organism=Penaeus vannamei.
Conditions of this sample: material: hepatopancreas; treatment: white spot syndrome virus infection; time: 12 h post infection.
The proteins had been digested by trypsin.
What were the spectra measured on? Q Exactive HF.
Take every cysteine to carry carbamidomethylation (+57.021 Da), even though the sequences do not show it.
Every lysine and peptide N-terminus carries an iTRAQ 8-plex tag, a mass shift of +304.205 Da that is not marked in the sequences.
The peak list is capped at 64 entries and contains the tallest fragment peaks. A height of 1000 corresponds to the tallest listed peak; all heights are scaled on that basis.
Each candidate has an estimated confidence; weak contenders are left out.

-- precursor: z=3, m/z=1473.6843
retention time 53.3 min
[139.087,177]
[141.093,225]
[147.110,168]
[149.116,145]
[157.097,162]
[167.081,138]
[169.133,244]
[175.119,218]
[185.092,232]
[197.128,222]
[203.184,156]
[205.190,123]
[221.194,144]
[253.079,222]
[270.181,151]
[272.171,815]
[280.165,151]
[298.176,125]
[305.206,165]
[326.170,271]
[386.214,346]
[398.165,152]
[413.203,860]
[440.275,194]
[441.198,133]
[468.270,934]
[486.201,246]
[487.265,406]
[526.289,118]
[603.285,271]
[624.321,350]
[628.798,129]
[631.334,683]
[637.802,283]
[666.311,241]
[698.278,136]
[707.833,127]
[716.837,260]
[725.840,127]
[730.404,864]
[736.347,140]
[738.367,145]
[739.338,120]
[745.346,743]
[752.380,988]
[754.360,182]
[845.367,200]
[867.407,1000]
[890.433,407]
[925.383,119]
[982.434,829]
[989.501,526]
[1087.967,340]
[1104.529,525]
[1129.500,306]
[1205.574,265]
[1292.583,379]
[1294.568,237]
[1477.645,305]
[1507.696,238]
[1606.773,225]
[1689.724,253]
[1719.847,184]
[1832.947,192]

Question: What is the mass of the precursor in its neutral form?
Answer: Mass (neutral) 4418.031 Da, computed as (m/z − 1.00728) × 3.

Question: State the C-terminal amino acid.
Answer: Residue: arginine (R).

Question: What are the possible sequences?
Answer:
1) YYVCVDTSGTGVLLPSIDPVECPDGQYFN(deam)DQHTNPR, 0.99

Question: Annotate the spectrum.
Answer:
- 175.119: y1
- 272.171: y2
- 386.214: y3
- 487.265: y4
- 624.321: y5
- 752.380: y6
- 867.407: y7
- 982.434: y8
- 1129.500: y9
- 1292.583: y10
- 1477.645: y12
- 739.338: y12²⁺
- 1689.724: y14
- 845.367: y14²⁺
- 925.383: y15²⁺
- 1087.967: y18²⁺
- 468.270: b1
- 631.334: b2
- 730.404: b3
- 890.433: b4
- 989.501: b5
- 1104.529: b6
- 1205.574: b7
- 1507.696: b11
- 1606.773: b12
- 1719.847: b13
- 1832.947: b14
- 440.275: a1
- 157.097: int. GV
- 167.081: int. PS-H2O
- 169.133: int. PV-CO
- 185.092: int. PS
- 197.128: int. PV
- 270.181: int. GVL
- 280.165: int. LPS-H2O
- 298.176: int. LPS
- 326.170: int. IDP
- 398.165: int. PDGQ
- 413.203: int. PSID
- 441.198: int. DPVE
- 486.201: int. PVEC
- 698.278: int. PVECPD

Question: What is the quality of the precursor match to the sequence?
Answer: Computed m/z 1473.6878, giving -2.3 ppm error.

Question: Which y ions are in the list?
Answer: y1, y2, y3, y4, y5, y6, y7, y8, y9, y10, y12, y14, y15 and y18.

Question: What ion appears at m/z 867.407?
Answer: The ion at m/z 867.407 is y7, corresponding to the last 7 residues (DQHTNPR), charge 1+.

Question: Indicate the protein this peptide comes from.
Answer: Peritrophin-44-like protein (C7M84_008578, A0A423T995), residues 45 to 80.